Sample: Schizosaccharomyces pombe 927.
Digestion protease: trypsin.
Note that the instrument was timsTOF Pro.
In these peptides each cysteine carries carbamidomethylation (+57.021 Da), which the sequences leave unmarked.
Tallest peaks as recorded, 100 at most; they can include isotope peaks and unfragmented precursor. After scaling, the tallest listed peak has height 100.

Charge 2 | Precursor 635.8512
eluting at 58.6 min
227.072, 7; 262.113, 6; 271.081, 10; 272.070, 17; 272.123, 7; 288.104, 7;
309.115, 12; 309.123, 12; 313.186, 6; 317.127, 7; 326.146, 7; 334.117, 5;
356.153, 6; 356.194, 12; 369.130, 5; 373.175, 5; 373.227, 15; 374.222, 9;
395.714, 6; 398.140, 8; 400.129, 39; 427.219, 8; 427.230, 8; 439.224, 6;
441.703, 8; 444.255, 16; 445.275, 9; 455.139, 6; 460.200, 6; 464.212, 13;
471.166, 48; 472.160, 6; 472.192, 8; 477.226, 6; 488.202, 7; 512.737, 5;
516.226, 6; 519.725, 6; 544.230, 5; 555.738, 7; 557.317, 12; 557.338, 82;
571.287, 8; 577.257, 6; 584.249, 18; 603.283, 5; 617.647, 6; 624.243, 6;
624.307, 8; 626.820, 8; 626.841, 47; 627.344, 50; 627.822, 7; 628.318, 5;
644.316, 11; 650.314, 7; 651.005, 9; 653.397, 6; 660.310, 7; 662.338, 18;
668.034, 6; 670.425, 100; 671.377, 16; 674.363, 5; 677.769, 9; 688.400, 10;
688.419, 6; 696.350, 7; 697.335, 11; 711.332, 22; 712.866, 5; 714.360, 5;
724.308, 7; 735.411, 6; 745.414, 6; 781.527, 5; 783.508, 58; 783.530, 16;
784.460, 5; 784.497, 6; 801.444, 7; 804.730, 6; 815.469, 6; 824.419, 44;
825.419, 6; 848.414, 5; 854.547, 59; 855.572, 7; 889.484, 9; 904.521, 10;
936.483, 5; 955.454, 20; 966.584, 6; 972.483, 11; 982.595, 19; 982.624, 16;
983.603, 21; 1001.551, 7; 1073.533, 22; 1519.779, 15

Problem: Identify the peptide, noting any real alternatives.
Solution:
1. QCQALILAPTR - 0.99

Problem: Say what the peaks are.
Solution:
* 444.26 = y4
* 557.34 = y5
* 670.43 = y6
* 783.51 = y7
* 854.55 = y8
* 982.60 = y9
* 714.36 = b6
* 356.19 = y3-NH3
* 427.23 = y4-NH3
* 653.40 = y6-NH3
* 271.08 = b2-H2O
* 272.07 = b2-NH3
* 400.13 = b3-NH3
* 471.17 = b4-NH3
* 584.25 = b5-NH3
* 696.35 = b6-H2O
* 697.34 = b6-NH3
* 626.84 = parent-H2O++
* 627.34 = parent-NH3++
* 313.19 = internal QAL
* 983.60 = y9 13C
Apparently also in the isolation window: MGQMLSFQDSK (2+), giving b3 317.13, y4 477.23, y6 711.33, y7 824.42, y8 955.45